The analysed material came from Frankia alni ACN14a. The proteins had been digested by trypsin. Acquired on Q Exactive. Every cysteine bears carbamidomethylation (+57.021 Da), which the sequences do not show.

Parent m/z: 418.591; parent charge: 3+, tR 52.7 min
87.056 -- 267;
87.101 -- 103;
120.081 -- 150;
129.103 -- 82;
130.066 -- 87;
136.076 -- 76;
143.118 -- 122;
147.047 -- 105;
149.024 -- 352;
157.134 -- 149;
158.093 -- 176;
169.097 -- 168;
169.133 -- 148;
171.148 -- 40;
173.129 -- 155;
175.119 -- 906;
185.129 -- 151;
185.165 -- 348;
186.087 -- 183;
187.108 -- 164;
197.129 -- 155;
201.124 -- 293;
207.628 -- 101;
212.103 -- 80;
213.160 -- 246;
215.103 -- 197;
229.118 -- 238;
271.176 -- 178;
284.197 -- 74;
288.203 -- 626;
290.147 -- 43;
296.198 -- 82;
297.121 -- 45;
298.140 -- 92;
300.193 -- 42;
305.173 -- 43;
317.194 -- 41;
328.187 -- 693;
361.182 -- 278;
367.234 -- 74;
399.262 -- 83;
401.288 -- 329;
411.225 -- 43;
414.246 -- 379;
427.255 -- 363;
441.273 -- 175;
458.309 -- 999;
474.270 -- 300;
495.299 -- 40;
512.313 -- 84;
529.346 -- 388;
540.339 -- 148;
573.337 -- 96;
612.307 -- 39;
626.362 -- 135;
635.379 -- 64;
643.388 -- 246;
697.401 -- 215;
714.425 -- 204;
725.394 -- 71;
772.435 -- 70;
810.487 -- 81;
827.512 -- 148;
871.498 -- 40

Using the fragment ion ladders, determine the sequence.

With m/z 418.591 and charge 3+, the precursor has a neutral mass of 1252.751 Da.

In the y series, reading runs from the C-terminus and begins at water plus a proton (19.018):
y1 175.119: +156.101 = R
y2 288.203: +113.084 = L/I
y3 401.288: +113.085 = L/I
y4 458.309: +57.021 = G
y5 529.346: +71.037 = A
y6 643.388: +114.042 = N
y7 714.425: +71.037 = A
y8 827.512: +113.087 = L/I
From the end of the y ladder to the whole peptide (MH+): 426.25 = a gap, left open

b ladder, starting at 1.007 for a proton, read from the N-terminus:
b2 215.103: +214.096 = a gap (could be D + V, in either order)
b3 328.187: +113.084 = L/I
b4 427.255: +99.068 = V
b5 540.339: +113.084 = L/I

From these steps alone: (214.096 Da)LVLANAGLLR. Each L may be isoleucine.

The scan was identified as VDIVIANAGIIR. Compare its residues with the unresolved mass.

The gap of 214.096 is VD, calculated 214.095.
Peptide mass: 1252.750 Da (calculated).

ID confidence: almost certain, 99%
Interpreted peaks:
175.119 y1
288.203 y2
401.288 y3
458.309 y4
529.346 y5
643.388 y6
714.425 y7
827.512 y8
215.103 b2
328.187 b3
427.255 b4
540.339 b5
158.093 y1-NH3
271.176 y2-NH3
626.362 y6-NH3
697.401 y7-NH3
810.487 y8-NH3
187.108 a2
300.193 a3
399.262 a4
157.134 int. IA-CO
185.129 int. IA
185.165 int. IV-CO
186.087 int. AN
201.124 int. DI-CO
213.160 int. IV
229.118 int. DI
284.197 int. VIA
441.273 int. DIVI
87.056 imm. N